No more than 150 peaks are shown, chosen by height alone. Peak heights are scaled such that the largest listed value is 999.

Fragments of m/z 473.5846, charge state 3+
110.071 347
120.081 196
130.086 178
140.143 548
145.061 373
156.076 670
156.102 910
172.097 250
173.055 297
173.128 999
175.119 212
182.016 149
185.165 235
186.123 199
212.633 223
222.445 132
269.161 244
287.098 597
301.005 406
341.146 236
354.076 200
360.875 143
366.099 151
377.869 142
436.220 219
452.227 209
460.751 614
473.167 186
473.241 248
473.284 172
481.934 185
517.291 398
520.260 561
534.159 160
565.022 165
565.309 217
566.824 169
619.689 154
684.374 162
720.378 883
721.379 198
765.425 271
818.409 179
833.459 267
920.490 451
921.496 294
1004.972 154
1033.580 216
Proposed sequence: DGNVISIK(+72.02)NHIH
Confidence in the match: probable, 90%
Modified residues: lactylation on K8
Precursor mass error: +0.4 ppm
Bonds covered: 9 of 11
Observed mass: 1417.732 Da
Fragment ions: immonium H 110.071, a(2) 145.061, y(1) 156.076, b(2) 173.055, y(2) 269.161, b(3) 287.098, K(+72.02)NH internal 452.227, y(7) 2+ 460.751, y(8) 2+ 517.291, y(4) 520.260, IK(+72.02)NH internal 565.309, y(9) 2+ 566.824, y(5) 720.378, y(5) isotope 721.379, y(6) 833.459, y(7) 920.490, y(7) isotope 921.496, y(8) 1033.580

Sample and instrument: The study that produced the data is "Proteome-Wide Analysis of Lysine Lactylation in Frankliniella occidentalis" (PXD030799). The sample was obtained from Frankliniella sp. BIOUG14947-G11. Enzymatic digestion was performed using trypsin. Spectra were recorded on Q Exactive HF using HCD fragmentation.